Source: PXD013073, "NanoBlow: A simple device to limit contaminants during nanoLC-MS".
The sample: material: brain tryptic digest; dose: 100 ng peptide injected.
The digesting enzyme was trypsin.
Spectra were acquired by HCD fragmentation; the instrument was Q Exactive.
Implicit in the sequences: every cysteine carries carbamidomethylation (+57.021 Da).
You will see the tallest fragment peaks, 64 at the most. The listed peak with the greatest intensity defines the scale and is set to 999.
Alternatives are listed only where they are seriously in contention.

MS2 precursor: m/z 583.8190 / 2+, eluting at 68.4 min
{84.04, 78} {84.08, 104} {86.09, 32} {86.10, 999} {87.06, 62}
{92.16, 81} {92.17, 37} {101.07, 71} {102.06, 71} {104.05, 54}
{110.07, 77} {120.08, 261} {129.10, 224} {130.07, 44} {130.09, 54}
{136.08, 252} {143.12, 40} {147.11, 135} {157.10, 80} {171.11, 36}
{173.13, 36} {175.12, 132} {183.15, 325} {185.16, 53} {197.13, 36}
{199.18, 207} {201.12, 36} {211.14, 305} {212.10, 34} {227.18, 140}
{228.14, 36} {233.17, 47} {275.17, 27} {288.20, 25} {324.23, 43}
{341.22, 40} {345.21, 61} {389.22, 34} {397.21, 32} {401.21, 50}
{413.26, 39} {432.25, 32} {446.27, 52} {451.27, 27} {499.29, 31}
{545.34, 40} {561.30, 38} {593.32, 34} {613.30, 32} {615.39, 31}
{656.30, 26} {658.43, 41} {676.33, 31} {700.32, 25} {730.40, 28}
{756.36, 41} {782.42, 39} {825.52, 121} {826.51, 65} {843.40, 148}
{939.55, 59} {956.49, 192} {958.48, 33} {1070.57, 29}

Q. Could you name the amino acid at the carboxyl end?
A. That is arginine (R).

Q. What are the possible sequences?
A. {"PLLSYSSLMR": 0.99}

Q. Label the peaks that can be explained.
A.
86.10: imm. L/I
183.15: a2
211.14: b2
136.08: imm. Y
199.18: LL-28 internal
956.49: y8
843.40: y7
227.18: LL internal
175.12: y1
104.05: imm. M
324.23: b3
756.36: y6
201.12: LS internal
173.13: LS-28 internal

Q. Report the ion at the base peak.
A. The peak at m/z 86.10 comes from imm. L/I, that is, the immonium ion of leucine or isoleucine.